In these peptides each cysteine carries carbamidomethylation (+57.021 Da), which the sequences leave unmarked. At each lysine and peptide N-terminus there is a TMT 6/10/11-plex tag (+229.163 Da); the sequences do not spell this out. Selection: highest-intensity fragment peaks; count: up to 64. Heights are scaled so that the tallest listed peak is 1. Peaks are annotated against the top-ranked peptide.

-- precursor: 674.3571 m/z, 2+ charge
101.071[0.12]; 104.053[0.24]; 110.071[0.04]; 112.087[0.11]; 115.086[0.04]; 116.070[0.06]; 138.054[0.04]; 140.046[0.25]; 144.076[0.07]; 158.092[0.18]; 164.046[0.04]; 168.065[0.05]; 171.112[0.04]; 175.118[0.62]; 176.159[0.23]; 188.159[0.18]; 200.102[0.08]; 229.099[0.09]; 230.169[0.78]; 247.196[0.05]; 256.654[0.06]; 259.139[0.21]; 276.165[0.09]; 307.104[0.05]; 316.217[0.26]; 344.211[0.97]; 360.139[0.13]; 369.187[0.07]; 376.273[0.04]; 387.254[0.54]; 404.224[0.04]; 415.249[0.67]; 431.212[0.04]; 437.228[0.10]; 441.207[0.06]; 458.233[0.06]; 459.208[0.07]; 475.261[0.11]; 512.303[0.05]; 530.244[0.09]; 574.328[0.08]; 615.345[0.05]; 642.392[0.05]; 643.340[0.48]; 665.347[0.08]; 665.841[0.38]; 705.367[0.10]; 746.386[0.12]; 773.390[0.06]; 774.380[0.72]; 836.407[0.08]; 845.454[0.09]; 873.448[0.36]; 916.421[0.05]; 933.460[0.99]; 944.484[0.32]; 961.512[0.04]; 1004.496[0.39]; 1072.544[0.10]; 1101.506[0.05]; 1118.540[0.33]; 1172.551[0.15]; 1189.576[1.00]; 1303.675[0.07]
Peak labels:
mz,ion
175.12,y1
276.17,y2
404.22,y3
475.26,y4
574.33,y5
705.37,y6
836.41,y7
933.46,y8
1004.50,y9
344.21,b1
415.25,b2
512.30,b3
643.34,b4
774.38,b5
873.45,b6
944.48,b7
1072.54,b8
158.09,y1-NH3
259.14,y2-NH3
458.23,y4-NH3
316.22,a1
387.25,a2
615.35,a4
746.39,a5
845.45,a6
665.35,p-H2O++
665.84,p-NH3++
171.11,int VA
200.10,int AQ
229.10,int PM
360.14,int PMM
459.21,int PMMV
530.24,int PMMVA
101.07,imm. Q
104.05,imm. M
112.09,imm. R-NH3
230.17,tag ion
Plausible peptides:
1. NAPMMVAQTR, near certain
PTMs: only the fixed ones
Chemical formula: C53[13C]4H99N16[15N]O16S2
Calculated mass: 1346.7002 Da
Mass error: -0.4 ppm
Backbone bonds with an ion: 9 of 9
Source protein: Tektin (NEMVEDRAFT_v1g116976, A7SG13)
Observed mass: 1346.700 Da
Order taken from the database: none

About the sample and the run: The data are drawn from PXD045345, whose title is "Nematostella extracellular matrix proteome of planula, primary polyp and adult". The sample is from Nematostella vectensis. Sample conditions: material: decellularized mesoglea (extracellular matrix). The enzyme used for digestion was trypsin. The instrument in this experiment was Q Exactive.